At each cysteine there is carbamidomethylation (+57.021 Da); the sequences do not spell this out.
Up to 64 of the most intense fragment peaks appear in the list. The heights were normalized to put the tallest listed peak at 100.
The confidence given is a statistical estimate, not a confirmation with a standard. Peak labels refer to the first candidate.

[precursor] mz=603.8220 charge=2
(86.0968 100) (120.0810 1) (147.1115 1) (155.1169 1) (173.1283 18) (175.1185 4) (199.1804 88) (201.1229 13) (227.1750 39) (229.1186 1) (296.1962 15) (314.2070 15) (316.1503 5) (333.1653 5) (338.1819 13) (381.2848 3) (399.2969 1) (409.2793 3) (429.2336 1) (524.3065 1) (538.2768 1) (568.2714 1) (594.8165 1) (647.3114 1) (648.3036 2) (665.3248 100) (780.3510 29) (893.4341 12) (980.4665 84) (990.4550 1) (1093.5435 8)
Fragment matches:
mz,ion
175.1185,y(1) +R
338.1819,y(2) +Y
568.2714,y(4) +TE
665.3248,y(5) +P
333.1653,y(5)^2
780.3510,y(6) +D
893.4341,y(7) +I
980.4665,y(8) +S
1093.5435,y(9) +L
227.1750,b(2) +IL
314.2070,b(3) +S
647.3114,y(5)-H2O
648.3036,y(5)-NH3
538.2768,y(9)-H2O^2
296.1962,b(3)-H2O
409.2793,b(4)-H2O
524.3065,b(5)-H2O
199.1804,a(2)
594.8165,precursor-H2O^2
173.1283,int(LS-CO)
201.1229,int(LS)
229.1186,int(ID)
316.1503,int(SID)
429.2336,int(LSID)
86.0968,imm. L/I
Possible peptides:
#1 ILSIDPTEYR (prob. 99%)
Share of listed intensity explained: 98%; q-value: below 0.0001; Protein match: Coatomer subunit alpha (NEZAVI_LOCUS3146, A0A9P0H3A2); Protein positions: 591-600; Organism: Nezara viridula

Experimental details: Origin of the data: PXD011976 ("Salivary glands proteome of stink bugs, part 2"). Source organism: Nezara viridula. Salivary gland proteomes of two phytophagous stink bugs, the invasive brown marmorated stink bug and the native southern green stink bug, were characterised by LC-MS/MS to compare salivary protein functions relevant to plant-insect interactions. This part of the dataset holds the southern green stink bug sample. The sample: material: salivary glands; sex and stage: mature female; extract: soluble protein extract, trypsin digest. The digestion used trypsin. Source instrument: Q Exactive Plus.